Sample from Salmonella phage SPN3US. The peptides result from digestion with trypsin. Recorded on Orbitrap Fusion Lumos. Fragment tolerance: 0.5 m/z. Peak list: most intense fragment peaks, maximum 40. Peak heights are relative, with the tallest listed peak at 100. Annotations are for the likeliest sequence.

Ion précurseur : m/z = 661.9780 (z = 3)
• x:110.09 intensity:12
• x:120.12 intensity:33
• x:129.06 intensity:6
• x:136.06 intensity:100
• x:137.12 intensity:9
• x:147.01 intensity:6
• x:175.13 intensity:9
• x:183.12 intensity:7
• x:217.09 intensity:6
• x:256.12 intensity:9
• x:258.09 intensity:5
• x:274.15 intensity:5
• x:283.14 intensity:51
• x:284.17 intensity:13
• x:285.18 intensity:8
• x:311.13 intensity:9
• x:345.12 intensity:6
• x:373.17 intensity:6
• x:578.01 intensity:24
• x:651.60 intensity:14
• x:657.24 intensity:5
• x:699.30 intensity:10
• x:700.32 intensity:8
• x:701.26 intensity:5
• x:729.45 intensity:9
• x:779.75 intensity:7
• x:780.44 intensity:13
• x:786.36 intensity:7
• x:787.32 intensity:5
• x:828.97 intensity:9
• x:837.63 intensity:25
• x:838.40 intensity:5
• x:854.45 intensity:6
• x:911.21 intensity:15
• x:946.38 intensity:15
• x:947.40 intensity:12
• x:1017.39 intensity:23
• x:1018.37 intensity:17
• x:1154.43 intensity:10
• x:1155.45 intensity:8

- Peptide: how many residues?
  A total of 16 residues.

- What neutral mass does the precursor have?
  1982.912 Da, where the mass equals 3 times (m/z − 1.00728).

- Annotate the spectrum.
  imm(Y) = 136.06 | a2 = 283.14 | imm(F) = 120.12 | y14^2 = 837.63 | y9^2 = 578.01 | y8 = 1017.39 | y8 M+1 = 1018.37 | y7 = 946.38 | y15^2 = 911.21 | y10^2 = 651.60 | imm(H) = 110.09 | y7 M+1 = 947.40 | y5 = 699.30 | y9 = 1154.43 | y1 = 175.13 | y12^2 = 729.45 | b2 = 311.13 | y9 M+1 = 1155.45 | y13^2 = 779.75 | y6 = 786.36

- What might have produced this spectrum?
  - YFDTGVFHAC[Carbamidomethyl]SPWIQR (confidence 99%)

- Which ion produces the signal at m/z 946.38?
  m/z 946.38, ion y7, the last 7 residues (CSPWIQR), charge 1+.

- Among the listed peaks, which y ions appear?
  y1, y5, y6, y7, y8, y9, y10, y12, y13, y14 and y15.